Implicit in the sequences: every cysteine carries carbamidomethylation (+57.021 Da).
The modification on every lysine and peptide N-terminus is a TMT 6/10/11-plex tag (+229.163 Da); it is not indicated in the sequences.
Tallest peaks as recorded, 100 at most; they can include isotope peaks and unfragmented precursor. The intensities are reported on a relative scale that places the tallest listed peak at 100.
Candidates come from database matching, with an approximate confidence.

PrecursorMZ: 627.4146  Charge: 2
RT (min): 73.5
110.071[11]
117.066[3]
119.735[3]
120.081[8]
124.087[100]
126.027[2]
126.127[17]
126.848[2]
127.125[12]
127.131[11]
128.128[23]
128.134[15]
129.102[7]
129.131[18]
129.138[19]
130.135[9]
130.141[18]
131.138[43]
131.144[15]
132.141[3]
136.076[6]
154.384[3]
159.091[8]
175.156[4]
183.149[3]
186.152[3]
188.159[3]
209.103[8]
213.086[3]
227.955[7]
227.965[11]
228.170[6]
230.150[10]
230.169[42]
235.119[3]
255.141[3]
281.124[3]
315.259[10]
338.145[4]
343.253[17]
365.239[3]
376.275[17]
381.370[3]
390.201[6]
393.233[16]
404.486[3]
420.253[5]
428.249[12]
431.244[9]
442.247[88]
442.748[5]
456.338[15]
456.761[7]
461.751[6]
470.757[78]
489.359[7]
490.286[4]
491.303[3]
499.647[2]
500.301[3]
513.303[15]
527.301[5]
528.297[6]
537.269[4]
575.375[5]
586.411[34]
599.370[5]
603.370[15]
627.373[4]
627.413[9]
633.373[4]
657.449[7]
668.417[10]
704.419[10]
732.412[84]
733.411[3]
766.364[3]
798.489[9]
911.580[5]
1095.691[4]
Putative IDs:
  LLPDPLK: 98%
Elemental formula: C54[13C]8H106N10[15N]2O14
Calculated monoisotopic mass: 1252.8161 Da
Bonds covered: 5 of 6
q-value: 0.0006
Residues the ladder does not order: P3-D4
Peak assignments: reporter 131.138, tag ion 230.169, y3 586.411, reporter 128.128, reporter 129.138, reporter 129.131, reporter 130.141, reporter 126.127, y1 376.275, b1 343.253, b2 456.338, reporter 128.134, reporter 131.144, reporter 127.125, reporter 127.131, b4 668.417, a1 315.259, y5 798.489, precursor++ 627.413, reporter 130.135, y2 489.359, y6 911.580, reporter 13C 132.141

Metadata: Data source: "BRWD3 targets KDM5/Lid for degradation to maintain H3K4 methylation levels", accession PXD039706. The sample derives from Drosophila melanogaster. The digest was prepared with trypsin. Instrument = Orbitrap Fusion; fragmentation = HCD.